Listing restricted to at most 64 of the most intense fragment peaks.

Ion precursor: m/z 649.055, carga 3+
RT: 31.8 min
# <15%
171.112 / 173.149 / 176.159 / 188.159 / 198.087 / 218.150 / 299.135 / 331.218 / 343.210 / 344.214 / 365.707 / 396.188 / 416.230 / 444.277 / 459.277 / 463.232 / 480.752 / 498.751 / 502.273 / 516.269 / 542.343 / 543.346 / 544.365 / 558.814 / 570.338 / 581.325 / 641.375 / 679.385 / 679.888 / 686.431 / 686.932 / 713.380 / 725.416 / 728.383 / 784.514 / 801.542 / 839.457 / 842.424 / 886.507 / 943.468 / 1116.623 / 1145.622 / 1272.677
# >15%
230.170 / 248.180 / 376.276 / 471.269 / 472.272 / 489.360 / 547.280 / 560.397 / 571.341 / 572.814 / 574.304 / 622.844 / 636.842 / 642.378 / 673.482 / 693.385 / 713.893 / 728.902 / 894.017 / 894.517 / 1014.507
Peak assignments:
m/z 376.276: y_1
m/z 489.360: y_2
m/z 560.397: y_3
m/z 673.482: y_4
m/z 801.542: y_5
m/z 686.431: y_10^2+
m/z 331.218: b_1
m/z 459.277: b_2
m/z 574.304: b_3
m/z 365.707: b_4^2+
m/z 480.752: b_6^2+
m/z 516.269: b_7^2+
m/z 572.814: b_8^2+
m/z 1272.677: b_9
m/z 636.842: b_9^2+
m/z 693.385: b_10^2+
m/z 728.902: b_11^2+
m/z 784.514: y_5-17
m/z 713.380: b_4-17
m/z 842.424: b_5-17
m/z 943.468: b_6-17
m/z 1014.507: b_7-17
m/z 230.170: whole tag
m/z 686.932: y_10^2+ isotope
ID: (tmt)-TQDRETALQLAIK(tmt)
Chance of being right: 99%
Modified residues: a TMT 6/10/11-plex tag on the N-terminus and a TMT 6/10/11-plex tag on K13; Formula: C79[13C]8H151N21[15N]2O26; Bond coverage: 11 of 12; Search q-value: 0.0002; Observed mass: 1944.143 Da; Residues the ladder does not order: E5-T6

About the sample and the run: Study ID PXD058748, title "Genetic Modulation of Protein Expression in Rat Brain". Sampled organism(s): Rattus norvegicus. Sample conditions: material: whole brain. Proteolysis: trypsin. Instrument: Orbitrap Fusion, HCD.